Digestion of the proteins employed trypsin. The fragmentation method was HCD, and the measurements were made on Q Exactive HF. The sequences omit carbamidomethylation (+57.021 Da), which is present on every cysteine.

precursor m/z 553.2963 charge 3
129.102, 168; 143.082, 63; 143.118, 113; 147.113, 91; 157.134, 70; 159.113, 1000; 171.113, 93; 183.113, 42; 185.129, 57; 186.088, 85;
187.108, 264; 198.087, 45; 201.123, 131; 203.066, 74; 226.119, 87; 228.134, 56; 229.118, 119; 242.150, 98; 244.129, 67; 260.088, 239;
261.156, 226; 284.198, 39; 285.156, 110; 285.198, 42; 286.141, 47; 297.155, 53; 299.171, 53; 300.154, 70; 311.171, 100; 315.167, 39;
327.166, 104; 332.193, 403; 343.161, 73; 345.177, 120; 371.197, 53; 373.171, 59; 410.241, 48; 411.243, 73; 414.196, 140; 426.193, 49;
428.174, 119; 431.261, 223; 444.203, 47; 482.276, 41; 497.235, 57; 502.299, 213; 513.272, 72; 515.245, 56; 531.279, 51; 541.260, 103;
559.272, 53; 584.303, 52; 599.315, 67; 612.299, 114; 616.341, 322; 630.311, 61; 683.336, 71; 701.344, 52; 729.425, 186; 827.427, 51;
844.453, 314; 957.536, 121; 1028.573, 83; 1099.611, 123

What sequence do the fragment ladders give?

Precursor m/z = 553.2963, charge = 3+, neutral mass = 1656.867 Da.

Take water plus a proton (19.018) as the start and read the y series from the C-terminus:
y1 147.113: +128.095 = K
y2 261.156: +114.043 = N
y3 332.193: +71.037 = A
y4 431.261: +99.068 = V
y5 502.299: +71.038 = A
y6 616.341: +114.042 = N
y7 729.425: +113.084 = L/I
y8 844.453: +115.028 = D
y9 957.536: +113.083 = L/I
y10 1028.573: +71.037 = A
y11 1099.611: +71.038 = A
Going from the last y ion to the whole peptide (MH+): 558.26 = an open gap

Take a proton (1.007) as the start and read the b series from the N-terminus:
b2 187.108: +186.101 = possibly S + V (order not shown)
b? 559.272: +372.164 = a mass that would fit W + W
b? 630.311: +71.039 = A
b? 701.344: +71.033 = A

Reading, N- to C-terminus: [186.101][372.164]AALDLNAVANK (unresolved stretches are given as masses). L = Leu or Ile.

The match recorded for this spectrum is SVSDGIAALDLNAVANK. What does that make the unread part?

186.101 Da is SV, whose residues add up to 186.100.
372.164 Da is SDGI, whose residues add up to 372.164.
The whole peptide comes to 1656.868 Da, against 1656.867 measured.

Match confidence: 99%
Fragment matches:
y1-H2O: 129.102
AA internal: 143.082
GI-CO internal: 143.118
y1: 147.113
IA-CO internal: 157.134
a2: 159.113
GI internal: 171.113
IA internal: 185.129
NA internal: 186.088
b2: 187.108
LD-CO internal: 201.123
SD internal: 203.066
LN internal: 228.134
LD internal: 229.118
GIA internal: 242.150
y2-NH3: 244.129
SDG internal: 260.088
y2: 261.156
NAV internal: 285.156
DGI internal: 286.141
LNA internal: 299.171
ALD internal: 300.154
y3-NH3: 315.167
y3: 332.193
DLN internal: 343.161
SDGI internal: 373.171
DLNA internal: 414.196
b5-H2O: 428.174
y4: 431.261
y5: 502.299
a6: 531.279
b6-H2O: 541.260
b6: 559.272
y6-NH3: 599.315
b7-H2O: 612.299
y6: 616.341
b7: 630.311
b8-H2O: 683.336
b8: 701.344
y7: 729.425
y8-NH3: 827.427
y8: 844.453
y9: 957.536
y10: 1028.573
y11: 1099.611